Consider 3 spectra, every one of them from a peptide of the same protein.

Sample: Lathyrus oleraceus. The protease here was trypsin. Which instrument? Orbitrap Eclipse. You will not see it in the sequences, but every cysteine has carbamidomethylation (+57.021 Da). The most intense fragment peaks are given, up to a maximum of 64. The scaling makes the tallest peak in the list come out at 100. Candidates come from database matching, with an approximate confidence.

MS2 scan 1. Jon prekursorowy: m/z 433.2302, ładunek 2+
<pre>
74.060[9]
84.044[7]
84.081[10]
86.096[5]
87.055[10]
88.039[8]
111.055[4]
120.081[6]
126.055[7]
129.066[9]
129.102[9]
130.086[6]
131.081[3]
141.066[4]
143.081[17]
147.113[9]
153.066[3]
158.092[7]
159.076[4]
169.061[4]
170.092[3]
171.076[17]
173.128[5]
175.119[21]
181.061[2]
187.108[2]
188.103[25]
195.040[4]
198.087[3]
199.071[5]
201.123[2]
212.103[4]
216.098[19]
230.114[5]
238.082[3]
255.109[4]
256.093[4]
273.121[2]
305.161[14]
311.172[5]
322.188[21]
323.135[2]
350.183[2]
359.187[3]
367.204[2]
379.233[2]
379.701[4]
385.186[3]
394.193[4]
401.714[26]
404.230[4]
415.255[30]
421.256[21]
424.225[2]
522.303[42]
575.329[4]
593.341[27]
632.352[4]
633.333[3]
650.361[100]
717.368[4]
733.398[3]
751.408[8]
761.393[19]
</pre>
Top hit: NTGATVFR 0.99
Annotated peaks:
74.060	imm(T)
87.055	a_1
120.081	imm(F)
129.066	GA internal
131.081	TG-28 internal
141.066	TG-18 internal
158.092	y_1-17
159.076	TG internal
173.128	TV-28 internal
175.119	y_1
188.103	a_2
198.087	b_2-18
199.071	b_2-17
201.123	TV internal
212.103	TGA-18 internal
216.098	b_2
230.114	TGA internal
255.109	b_3-18
256.093	b_3-17
273.121	b_3
305.161	y_2-17
322.188	y_2
367.204	y_7-18^2+
404.230	y_3-17
421.256	y_3
424.225	precursor-18^2+
522.303	y_4
575.329	y_5-18
593.341	y_5
632.352	y_6-18
633.333	y_6-17
650.361	y_6
733.398	y_7-18
751.408	y_7

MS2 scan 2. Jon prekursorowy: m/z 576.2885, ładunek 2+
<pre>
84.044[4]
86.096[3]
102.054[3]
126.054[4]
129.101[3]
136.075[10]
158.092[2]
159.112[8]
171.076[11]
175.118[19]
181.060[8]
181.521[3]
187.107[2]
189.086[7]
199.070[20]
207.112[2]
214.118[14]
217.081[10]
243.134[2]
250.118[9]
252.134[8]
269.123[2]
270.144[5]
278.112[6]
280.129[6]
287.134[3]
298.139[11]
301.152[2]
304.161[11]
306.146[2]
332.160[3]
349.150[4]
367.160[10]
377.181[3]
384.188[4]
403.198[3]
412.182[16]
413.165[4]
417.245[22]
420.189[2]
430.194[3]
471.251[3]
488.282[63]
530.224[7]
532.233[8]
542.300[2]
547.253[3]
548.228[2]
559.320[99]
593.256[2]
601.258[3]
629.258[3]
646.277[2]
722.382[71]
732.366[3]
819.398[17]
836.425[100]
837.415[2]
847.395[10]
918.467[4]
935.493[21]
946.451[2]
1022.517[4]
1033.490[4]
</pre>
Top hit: ESVNYAALER 0.99
Annotated peaks:
84.044	imm(E-18)
86.096	imm(L/I)
102.054	a_1
136.075	imm(Y)
158.092	y_1-17
159.112	SV-28 internal
175.118	y_1
187.107	SV internal
189.086	a_2
199.070	b_2-18
214.118	VN internal
217.081	b_2
243.134	LE internal
250.118	NY-28 internal
278.112	NY internal
287.134	y_2-17
298.139	b_3-18
301.152	SVN internal
304.161	y_2
306.146	YAA internal
349.150	NYA internal
377.181	VNY internal
412.182	b_4-18
413.165	b_4-17
417.245	y_3
420.189	NYAA internal
430.194	b_4
471.251	y_4-17
488.282	y_4
559.320	y_5
593.256	b_5
646.277	b_6-18
722.382	y_6
819.398	y_7-17
836.425	y_7
918.467	y_8-17
935.493	y_8
1022.517	y_9

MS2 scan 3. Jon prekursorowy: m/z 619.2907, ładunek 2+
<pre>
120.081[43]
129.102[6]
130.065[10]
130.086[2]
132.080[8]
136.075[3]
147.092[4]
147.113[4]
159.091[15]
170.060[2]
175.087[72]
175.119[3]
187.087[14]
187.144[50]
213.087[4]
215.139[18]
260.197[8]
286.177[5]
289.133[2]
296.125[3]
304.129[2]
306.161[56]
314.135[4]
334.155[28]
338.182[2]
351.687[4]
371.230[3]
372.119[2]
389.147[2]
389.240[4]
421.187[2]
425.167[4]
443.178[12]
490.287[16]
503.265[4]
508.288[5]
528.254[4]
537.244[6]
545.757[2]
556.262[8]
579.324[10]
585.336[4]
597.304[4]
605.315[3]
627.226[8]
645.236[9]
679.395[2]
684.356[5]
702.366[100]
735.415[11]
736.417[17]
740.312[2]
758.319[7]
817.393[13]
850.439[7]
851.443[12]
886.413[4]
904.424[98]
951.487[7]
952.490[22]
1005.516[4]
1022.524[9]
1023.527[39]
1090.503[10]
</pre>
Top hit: FWSDPDTELK 0.99
Annotated peaks:
120.081	imm(F)
129.102	y_1-18
130.086	y_1-17
147.113	y_1
159.091	imm(W)
213.087	DP internal
260.197	y_2
296.125	PDT-18 internal
306.161	a_2
314.135	PDT internal
334.155	b_2
351.687	y_6^2+
371.230	y_3-18
389.147	WSD internal
389.240	y_3
421.187	b_3
443.178	PDTE internal
490.287	y_4
537.244	y_9-17^2+
545.757	y_9^2+
556.262	PDTEL internal
605.315	y_5
684.356	y_6-18
702.366	y_6
817.393	y_7
886.413	y_8-18
904.424	y_8
1090.503	y_9
Probably co-isolated: TLATDGVAGLYR (2+), giving y_1 175.119, b_2 215.139, b_3 286.177, y_2 338.182, y_4 508.288, y_5 579.324, y_7 735.415, y_8 850.439, y_9 951.487, y_10 1022.524

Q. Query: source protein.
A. Beta-glucosidase-like sfr2 (KIW84_040807, A0A9D4X830, Pisum sativum).

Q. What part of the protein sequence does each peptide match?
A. FWSDPDTELK (174-183), NTGATVFR (187-194), ESVNYAALER (213-222).

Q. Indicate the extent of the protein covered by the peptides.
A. 28 of 630 residues covered (4%).